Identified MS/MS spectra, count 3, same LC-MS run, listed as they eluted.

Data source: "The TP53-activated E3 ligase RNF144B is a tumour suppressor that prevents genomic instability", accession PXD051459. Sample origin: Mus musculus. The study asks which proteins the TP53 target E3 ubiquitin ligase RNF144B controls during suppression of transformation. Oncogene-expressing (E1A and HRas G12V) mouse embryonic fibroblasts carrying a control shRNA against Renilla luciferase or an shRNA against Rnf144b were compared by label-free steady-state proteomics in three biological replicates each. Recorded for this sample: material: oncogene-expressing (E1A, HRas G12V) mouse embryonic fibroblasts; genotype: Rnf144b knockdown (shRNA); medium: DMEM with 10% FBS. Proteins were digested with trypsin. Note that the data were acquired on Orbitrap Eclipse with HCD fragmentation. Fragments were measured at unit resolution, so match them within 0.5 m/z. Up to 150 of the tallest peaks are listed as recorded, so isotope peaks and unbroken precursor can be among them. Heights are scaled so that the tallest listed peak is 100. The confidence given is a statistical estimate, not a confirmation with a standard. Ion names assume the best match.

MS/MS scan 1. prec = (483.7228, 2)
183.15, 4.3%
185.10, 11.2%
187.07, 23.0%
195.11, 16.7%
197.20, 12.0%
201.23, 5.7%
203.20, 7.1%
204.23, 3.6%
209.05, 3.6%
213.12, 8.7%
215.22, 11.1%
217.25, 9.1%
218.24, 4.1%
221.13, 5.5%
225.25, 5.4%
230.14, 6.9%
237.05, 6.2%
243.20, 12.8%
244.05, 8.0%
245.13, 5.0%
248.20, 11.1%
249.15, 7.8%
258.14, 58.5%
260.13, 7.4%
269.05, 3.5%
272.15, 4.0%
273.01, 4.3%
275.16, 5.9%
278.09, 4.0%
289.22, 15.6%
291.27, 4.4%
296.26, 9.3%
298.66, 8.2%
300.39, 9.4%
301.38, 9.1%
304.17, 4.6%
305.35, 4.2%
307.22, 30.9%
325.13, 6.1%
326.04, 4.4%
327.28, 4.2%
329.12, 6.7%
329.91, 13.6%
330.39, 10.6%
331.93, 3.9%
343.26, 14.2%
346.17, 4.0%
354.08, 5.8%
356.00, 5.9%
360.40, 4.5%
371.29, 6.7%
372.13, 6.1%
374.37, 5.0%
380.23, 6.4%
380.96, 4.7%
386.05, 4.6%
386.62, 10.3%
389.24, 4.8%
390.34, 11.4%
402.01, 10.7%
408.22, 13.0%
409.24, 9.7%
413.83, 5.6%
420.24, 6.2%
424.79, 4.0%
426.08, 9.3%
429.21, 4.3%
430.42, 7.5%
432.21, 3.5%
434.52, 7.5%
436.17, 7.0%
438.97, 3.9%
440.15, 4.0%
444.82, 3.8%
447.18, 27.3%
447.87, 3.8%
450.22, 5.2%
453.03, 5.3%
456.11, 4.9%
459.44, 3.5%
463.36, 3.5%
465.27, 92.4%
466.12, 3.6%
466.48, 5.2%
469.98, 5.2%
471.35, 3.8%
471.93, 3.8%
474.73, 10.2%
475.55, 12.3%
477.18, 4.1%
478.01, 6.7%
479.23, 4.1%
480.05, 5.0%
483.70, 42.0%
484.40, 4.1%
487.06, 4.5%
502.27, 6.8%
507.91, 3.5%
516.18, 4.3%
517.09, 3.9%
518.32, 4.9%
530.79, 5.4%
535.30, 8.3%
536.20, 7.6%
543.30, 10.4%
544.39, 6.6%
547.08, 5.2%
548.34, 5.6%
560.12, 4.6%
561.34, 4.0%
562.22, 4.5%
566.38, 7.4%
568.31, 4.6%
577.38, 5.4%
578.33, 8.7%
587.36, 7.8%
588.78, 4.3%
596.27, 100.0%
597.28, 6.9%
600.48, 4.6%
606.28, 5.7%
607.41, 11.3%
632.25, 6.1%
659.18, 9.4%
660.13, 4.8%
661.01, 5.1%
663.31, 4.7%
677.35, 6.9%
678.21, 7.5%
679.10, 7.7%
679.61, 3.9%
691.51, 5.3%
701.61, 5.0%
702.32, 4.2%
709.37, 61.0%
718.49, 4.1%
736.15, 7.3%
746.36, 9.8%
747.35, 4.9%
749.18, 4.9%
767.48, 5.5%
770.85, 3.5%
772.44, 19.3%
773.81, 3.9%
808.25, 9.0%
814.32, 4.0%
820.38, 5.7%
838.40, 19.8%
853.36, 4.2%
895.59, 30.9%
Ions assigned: y(2) +C[Carbamidomethyl]K at 307.22; y(3) +T at 408.22; y(4) +G at 465.27; y(5) +M at 596.27; y(5)^2+ at 298.66; y(6) +L at 709.37; y(7) +E at 838.40; y(8) +G at 895.59; b(3) +AGE at 258.14; b(4) +L at 371.29; b(5) +M at 502.27; y(2)-18 at 289.22; a(3) at 230.14; a(4) at 343.26; precursor-18^2+ at 474.73; y(4) iso1 at 466.12; y(5) iso1 at 597.28
First choice: AGELMGTC[Carbamidomethyl]K [0.99]
Mass error: +0.0 ppm
Bonds covered: 7 of 8
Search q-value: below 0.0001

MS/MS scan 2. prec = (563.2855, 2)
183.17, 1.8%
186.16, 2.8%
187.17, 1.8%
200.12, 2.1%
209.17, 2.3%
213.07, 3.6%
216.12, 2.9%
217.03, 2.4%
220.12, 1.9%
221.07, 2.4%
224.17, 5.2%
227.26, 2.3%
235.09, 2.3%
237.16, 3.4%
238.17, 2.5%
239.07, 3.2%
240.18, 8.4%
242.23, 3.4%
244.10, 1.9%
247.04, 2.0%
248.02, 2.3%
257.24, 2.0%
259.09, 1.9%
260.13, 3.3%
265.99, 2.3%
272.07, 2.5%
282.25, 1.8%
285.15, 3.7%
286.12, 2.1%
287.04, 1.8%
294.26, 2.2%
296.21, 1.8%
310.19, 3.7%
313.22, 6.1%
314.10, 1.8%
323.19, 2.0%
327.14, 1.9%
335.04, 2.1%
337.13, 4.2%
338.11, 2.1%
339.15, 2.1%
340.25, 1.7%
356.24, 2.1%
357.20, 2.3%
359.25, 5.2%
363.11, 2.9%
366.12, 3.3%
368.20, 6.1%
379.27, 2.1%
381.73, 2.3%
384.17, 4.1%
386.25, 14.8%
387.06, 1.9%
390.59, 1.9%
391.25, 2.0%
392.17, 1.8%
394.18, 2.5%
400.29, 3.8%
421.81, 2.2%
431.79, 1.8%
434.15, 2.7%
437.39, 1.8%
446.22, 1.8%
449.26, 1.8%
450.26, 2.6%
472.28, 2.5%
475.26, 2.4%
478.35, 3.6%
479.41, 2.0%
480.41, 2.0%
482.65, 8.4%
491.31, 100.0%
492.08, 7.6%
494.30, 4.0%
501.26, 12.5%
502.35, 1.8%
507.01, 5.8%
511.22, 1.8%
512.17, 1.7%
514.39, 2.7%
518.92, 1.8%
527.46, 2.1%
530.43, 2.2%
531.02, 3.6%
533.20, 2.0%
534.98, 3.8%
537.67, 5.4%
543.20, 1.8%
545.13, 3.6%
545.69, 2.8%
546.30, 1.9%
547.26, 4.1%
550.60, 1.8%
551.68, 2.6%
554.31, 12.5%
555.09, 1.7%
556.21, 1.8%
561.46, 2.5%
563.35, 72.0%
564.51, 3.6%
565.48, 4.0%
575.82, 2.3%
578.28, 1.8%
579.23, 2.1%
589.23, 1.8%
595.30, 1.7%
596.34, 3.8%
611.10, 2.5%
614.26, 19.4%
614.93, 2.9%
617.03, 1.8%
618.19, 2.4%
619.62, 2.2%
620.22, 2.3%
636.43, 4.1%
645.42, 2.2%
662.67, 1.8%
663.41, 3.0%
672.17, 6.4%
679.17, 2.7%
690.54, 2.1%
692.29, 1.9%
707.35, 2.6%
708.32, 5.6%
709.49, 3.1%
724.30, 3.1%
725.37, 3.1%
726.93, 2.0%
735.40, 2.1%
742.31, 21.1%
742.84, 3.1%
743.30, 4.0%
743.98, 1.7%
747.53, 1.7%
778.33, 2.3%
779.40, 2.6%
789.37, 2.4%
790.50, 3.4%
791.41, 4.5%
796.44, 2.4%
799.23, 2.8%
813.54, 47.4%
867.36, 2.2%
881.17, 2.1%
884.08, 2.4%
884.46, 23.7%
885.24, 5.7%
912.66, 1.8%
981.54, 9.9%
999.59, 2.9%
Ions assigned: y(4) at 386.25; y(5) +D at 501.26; y(6) +L at 614.26; y(7) +Q at 742.31; y(8) +A at 813.54; y(9) +A at 884.46; y(10) +P at 981.54; y(10)^2+ at 491.31; b(4) at 313.22; b(5) +A at 384.17; y(4)-18 at 368.20; y(6)-18 at 596.34; y(7)-17 at 725.37; y(8)-17 at 796.44; b(3)-18 at 224.17; b(9)-18 at 779.40; a(4) at 285.15; a(5) at 356.24; precursor-18^2+ at 554.31; y(4) iso1 at 387.06; y(5) iso1 at 502.35
First choice: GSPAAQLDGGPR [0.99]
Mass error: -0.9 ppm
Bonds covered: 7 of 11
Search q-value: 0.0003

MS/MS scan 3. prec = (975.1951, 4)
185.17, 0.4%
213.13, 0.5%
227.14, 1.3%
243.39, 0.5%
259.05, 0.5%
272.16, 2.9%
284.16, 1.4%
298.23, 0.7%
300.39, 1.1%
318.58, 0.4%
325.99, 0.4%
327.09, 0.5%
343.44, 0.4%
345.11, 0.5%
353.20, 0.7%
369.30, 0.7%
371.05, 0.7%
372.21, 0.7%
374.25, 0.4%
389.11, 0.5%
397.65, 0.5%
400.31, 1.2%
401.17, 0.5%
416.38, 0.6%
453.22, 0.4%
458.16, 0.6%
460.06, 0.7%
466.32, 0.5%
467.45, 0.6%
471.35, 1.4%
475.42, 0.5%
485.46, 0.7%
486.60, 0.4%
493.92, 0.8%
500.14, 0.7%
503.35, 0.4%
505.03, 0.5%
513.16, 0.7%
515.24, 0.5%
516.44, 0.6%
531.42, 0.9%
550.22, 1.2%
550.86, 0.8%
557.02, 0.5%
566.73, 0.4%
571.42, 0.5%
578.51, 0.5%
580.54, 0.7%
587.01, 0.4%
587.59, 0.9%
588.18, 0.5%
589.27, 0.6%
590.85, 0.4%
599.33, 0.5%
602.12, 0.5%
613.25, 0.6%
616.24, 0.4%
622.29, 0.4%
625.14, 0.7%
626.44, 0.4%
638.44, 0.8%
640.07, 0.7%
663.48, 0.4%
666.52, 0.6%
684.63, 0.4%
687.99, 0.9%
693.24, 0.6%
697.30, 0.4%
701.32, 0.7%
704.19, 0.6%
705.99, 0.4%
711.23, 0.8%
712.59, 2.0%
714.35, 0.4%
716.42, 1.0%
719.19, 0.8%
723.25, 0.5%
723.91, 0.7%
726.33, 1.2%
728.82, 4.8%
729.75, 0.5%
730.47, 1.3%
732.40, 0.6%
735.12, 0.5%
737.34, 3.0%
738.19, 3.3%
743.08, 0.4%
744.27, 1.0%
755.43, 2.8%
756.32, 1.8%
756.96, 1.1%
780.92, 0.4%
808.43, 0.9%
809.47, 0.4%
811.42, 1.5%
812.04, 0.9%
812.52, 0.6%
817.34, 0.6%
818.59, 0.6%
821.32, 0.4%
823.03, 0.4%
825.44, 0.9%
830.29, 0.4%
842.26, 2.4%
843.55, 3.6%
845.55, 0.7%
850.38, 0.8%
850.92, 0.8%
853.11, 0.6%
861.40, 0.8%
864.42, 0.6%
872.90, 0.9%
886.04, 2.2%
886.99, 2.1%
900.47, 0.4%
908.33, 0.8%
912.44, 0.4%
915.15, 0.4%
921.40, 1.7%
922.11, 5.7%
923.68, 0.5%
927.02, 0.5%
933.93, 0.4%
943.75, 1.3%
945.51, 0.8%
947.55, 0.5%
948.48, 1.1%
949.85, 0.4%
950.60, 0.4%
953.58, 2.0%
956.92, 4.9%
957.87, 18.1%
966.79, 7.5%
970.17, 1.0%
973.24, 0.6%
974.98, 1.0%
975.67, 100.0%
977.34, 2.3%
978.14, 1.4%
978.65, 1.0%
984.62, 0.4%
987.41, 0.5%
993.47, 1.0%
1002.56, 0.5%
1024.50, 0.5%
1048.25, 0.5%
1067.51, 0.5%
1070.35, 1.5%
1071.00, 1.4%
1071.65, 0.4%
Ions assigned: y(2) +PR at 272.16; y(3) +Q at 400.31; y(6) +PEE at 755.43; y(7) +S at 842.26; b(6) at 626.44; b(18)^2+ at 921.40; b(19)^2+ +A at 956.92; b(21)^2+ +PE at 1070.35; y(6)-17 at 738.19; y(3) iso1 at 401.17
First choice: GRAELVC[Carbamidomethyl]LSGPHPVPEAAAPEGSC[Carbamidomethyl]PDSGPC[Carbamidomethyl]SPEEQPR [0.90]
Mass error: -0.1 ppm
Bonds covered: 8 of 36
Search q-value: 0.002